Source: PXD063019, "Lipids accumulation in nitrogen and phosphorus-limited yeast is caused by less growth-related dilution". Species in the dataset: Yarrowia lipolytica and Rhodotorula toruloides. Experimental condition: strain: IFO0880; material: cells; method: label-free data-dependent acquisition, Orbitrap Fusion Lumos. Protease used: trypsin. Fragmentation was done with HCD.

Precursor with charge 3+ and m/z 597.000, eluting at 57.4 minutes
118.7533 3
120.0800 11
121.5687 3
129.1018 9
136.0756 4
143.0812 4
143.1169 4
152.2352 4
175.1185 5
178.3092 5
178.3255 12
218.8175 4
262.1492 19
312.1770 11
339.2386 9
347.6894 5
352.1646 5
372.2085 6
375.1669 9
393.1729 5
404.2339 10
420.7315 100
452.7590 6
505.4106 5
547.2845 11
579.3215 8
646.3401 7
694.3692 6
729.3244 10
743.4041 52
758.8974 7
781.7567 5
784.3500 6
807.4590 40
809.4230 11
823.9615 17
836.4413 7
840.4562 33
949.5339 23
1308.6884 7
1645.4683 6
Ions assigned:
175.12	y1 +R
262.15	y2 +S
547.28	y5 +GID
646.34	y6 +V
743.40	y7 +P
372.21	y7++
840.46	y8 +P
420.73	y8++
1308.69	y12
823.96	y15++ +PLK
143.08	b2 +AA
836.44	b8
949.53	b9 +L
339.24	internal PLK
Assignment: AAPLKPEELPPVGIDSR
Probability correct: 0.99
Runners-up: none in contention
Modifications: none; Elemental formula: C80H133N21O25; Calculated monoisotopic mass: 1787.9781 Da; Share of listed intensity explained: 58%; Bonds covered: 9 of 16; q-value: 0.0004; Measured neutral mass: 1787.978 Da; Order not fixed by the main ion series: P3-K5, P6-E8, G13-D15